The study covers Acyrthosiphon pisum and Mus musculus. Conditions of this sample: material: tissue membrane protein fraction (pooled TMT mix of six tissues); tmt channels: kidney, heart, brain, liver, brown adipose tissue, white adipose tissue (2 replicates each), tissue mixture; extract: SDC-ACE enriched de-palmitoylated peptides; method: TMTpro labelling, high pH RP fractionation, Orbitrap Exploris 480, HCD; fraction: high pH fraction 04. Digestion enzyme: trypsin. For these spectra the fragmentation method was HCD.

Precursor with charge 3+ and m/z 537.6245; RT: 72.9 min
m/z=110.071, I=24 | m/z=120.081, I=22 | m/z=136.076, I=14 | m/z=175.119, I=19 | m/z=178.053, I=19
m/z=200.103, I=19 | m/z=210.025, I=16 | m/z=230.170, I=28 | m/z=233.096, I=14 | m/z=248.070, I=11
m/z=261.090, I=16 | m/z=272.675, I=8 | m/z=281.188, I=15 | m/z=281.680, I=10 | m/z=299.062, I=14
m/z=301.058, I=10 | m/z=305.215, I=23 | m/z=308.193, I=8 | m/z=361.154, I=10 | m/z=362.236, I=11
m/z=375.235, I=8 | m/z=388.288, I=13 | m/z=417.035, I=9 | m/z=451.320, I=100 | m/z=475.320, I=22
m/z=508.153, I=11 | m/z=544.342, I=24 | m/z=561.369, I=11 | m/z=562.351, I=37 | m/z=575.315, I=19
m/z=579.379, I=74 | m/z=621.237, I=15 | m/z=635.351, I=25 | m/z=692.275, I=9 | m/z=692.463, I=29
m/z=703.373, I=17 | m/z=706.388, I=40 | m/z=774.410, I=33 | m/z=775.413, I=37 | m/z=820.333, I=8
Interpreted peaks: 233.096 a2+, 261.090 b2+, 281.680 y2-NH3++, 305.215 cleaved tag, 361.154 internal-SC[+57.0215]L, 451.320 y1+, 508.153 b4+, 561.369 y2-H2O+, 562.351 y2-NH3+, 579.379 y2+, 621.237 b5+, 692.275 b6+, 692.463 y3+, 820.333 b7+
Proposed peptide: MESC[+57.0215]LAQVLQK[+304.2071] (confidence 99%)
Calculated monoisotopic mass: 1609.8492 Da | Explained intensity: 43% | Bond coverage: 8 of 10 | Observed mass: 1609.852 Da | Order taken from the database: M1-E2, S3-C4